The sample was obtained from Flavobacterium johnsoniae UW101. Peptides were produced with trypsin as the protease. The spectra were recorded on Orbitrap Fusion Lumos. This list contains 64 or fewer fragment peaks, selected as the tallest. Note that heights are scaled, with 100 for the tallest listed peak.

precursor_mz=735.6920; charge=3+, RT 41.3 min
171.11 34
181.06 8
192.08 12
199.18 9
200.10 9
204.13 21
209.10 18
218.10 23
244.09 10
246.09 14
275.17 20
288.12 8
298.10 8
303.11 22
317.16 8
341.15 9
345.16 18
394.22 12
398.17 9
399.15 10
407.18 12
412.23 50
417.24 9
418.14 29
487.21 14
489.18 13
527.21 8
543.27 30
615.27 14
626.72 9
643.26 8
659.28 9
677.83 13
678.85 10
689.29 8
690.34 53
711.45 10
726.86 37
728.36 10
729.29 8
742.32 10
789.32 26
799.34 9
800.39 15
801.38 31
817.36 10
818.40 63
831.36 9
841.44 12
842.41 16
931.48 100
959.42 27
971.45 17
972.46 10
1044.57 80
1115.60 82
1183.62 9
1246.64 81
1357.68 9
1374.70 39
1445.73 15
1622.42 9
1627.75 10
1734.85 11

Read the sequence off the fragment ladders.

Precursor neutral mass is 2204.054 Da (m/z 735.6920, charge state 3+).

The y ions, taken from the C-terminus, build up from water plus a proton (19.018):
y2 204.13: +185.11 = a gap that may be G + K (this step gives no order)
y3 275.17: +71.04 = A
y4 412.23: +137.06 = H
y5 543.27: +131.04 = M
y6 690.34: +147.07 = F
y7 818.40: +128.06 = Q
y8 931.48: +113.08 = L/I
y9 1044.57: +113.09 = L/I
y10 1115.60: +71.03 = A
y11 1246.64: +131.04 = M
y12 1374.70: +128.06 = Q
y13 1445.73: +71.03 = A
The gap from the last y ion to the whole peptide (MH+) is 759.33, which corresponds to an unread stretch

b series read N-terminus first; origin at a proton (1.007):
b2 171.11: +170.10 = a gap that may be A + V, or G + L/I (this step gives no order)
b ion 345.16: +174.05 = perhaps S + S
b ion 659.28: +314.12 = a gap that may be Q + W (this step gives no order)
b ion 831.36: +172.08 = a gap that may be A + T (this step gives no order)
b ion 959.42: +128.06 = Q

Joining the ladders at b 659.28 and y 1445.73: 101.06 = T

These singly charged ions give only part of the sequence: [170.10 Da][174.05 Da][314.12 Da]TAQMALLQFMHA[185.11 Da]. Mass does not tell L from I, so L stands for either.

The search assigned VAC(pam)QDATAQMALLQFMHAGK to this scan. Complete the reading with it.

170.10: VA, 170.106 by calculation
174.05: C(pam), 174.046 by calculation
314.12: QDA, 314.123 by calculation
185.11: GK, 185.116 by calculation
The whole peptide comes to 2204.054 Da, against 2204.054 measured.

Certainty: 0.90
Fragment matches: 171.11 -> b2, 200.10 -> internal AQ, 204.13 -> y2, 209.10 -> internal HA, 218.10 -> internal AC(pam)-28, 244.09 -> internal QD, 246.09 -> internal AC(pam), 275.17 -> y3, 288.12 -> internal DAT, 303.11 -> internal C(pam)Q, 317.16 -> a3, 345.16 -> b3, 394.22 -> y4-18, 412.23 -> y4, 418.14 -> internal C(pam)QD, 487.21 -> internal FMHA, 489.18 -> internal AC(pam)QD, 543.27 -> y5, 659.28 -> b6, 690.34 -> y6, 742.32 -> b7-18, 801.38 -> y7-17, 818.40 -> y7, 831.36 -> b8, 931.48 -> y8, 959.42 -> b9, 1044.57 -> y9, 1115.60 -> y10, 1246.64 -> y11, 1357.68 -> y12-17, 1374.70 -> y12, 1445.73 -> y13